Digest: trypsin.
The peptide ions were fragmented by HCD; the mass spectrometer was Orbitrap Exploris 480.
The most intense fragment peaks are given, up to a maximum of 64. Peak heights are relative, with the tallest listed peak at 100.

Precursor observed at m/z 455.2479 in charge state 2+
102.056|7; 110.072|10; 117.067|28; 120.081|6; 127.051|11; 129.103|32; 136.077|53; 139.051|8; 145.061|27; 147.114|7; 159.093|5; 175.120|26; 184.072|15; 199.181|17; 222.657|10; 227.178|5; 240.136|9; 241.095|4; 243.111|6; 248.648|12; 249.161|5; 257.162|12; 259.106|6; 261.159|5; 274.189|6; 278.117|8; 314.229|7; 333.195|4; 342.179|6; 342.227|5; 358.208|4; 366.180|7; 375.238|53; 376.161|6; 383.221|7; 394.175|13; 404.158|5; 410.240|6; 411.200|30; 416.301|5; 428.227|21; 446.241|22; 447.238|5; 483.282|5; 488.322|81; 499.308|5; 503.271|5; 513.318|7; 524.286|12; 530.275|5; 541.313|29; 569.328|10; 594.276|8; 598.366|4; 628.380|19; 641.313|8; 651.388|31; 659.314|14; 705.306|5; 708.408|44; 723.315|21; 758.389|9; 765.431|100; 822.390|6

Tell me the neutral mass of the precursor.
It is 908.481 Da, since (m/z − 1.00728) × 2 gives that value.

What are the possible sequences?
1) GSGGYLTVR (prob. 99%)

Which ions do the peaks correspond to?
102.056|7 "n/a"; 110.072|10 "n/a"; 117.067|28 "a2"; 120.081|6 "n/a"; 127.051|11 "b2-H2O"; 129.103|32 "n/a"; 136.077|53 "immonium Y"; 139.051|8 "n/a"; 145.061|27 "b2"; 147.114|7 "n/a"; 159.093|5 "n/a"; 175.120|26 "y1"; 184.072|15 "b3-H2O"; 199.181|17 "n/a"; 222.657|10 "n/a"; 227.178|5 "n/a"; 240.136|9 "n/a"; 241.095|4 "b4-H2O"; 243.111|6 "n/a"; 248.648|12 "n/a"; 249.161|5 "n/a"; 257.162|12 "y2-NH3"; 259.106|6 "b4"; 261.159|5 "n/a"; 274.189|6 "y2"; 278.117|8 "int. GGY"; 314.229|7 "n/a"; 333.195|4 "n/a"; 342.179|6 "n/a"; 342.227|5 "n/a"; 358.208|4 "y3-NH3"; 366.180|7 "n/a"; 375.238|53 "y3"; 376.161|6 "n/a"; 383.221|7 "y7^2"; 394.175|13 "n/a"; 404.158|5 "b5-H2O"; 410.240|6 "n/a"; 411.200|30 "n/a"; 416.301|5 "n/a"; 428.227|21 "n/a"; 446.241|22 "precursor-H2O^2"; 447.238|5 "n/a"; 483.282|5 "n/a"; 488.322|81 "y4"; 499.308|5 "n/a"; 503.271|5 "n/a"; 513.318|7 "n/a"; 524.286|12 "n/a"; 530.275|5 "n/a"; 541.313|29 "n/a"; 569.328|10 "n/a"; 594.276|8 "n/a"; 598.366|4 "n/a"; 628.380|19 "n/a"; 641.313|8 "n/a"; 651.388|31 "y5"; 659.314|14 "n/a"; 705.306|5 "n/a"; 708.408|44 "y6"; 723.315|21 "n/a"; 758.389|9 "n/a"; 765.431|100 "y7"; 822.390|6 "n/a"
Probably mixed in: KGQNIVEM[+15.9949]NWK (3+), giving y1 at 147.114 | y2 at 333.195 | b4 at 428.227 | y3 at 447.238 | b5 at 541.313 | y4 at 594.276 | y5 at 723.315 | y6 at 822.390